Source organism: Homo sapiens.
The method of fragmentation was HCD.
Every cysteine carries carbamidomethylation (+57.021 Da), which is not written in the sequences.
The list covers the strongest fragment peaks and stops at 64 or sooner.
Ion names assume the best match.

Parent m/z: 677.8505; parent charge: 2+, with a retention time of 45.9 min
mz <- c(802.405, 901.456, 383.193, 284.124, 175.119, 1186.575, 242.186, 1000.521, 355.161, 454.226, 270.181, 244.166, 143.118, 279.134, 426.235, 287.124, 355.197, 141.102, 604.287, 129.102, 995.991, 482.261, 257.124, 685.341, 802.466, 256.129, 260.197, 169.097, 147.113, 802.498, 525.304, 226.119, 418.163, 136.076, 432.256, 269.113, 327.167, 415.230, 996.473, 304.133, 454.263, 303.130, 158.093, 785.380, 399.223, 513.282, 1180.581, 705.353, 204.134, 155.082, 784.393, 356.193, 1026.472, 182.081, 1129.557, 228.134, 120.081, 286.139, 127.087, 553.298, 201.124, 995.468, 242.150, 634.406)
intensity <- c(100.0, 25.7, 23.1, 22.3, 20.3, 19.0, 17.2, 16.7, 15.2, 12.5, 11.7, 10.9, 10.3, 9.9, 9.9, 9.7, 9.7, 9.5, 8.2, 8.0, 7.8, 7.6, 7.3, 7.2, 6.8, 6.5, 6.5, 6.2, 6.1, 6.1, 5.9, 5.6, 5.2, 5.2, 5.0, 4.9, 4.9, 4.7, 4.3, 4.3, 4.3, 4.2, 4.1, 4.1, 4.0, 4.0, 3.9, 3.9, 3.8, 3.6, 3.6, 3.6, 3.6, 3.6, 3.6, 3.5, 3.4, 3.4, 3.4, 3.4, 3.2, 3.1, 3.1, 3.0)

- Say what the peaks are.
  175.119 = y1 +R; 432.256 = y4 +SGL; 705.353 = y7 +SGE; 802.405 = y8 +P; 169.097 = b2 +AP; 226.119 = b3 +G; 355.161 = b4 +E; 454.226 = b5 +V; 553.298 = b6 +V; 1180.581 = b13; 158.093 = y1-NH3; 415.230 = y4-NH3; 784.393 = y8-H2O; 785.380 = y8-NH3; 141.102 = a2; 327.167 = a4; 426.235 = a5; 525.304 = a6; 284.124 = int PGE; 286.139 = int GEV; 383.193 = int PGEV; 482.261 = int PGEVV

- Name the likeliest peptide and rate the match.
  APGEVVPSGESGLR (prob. 99%)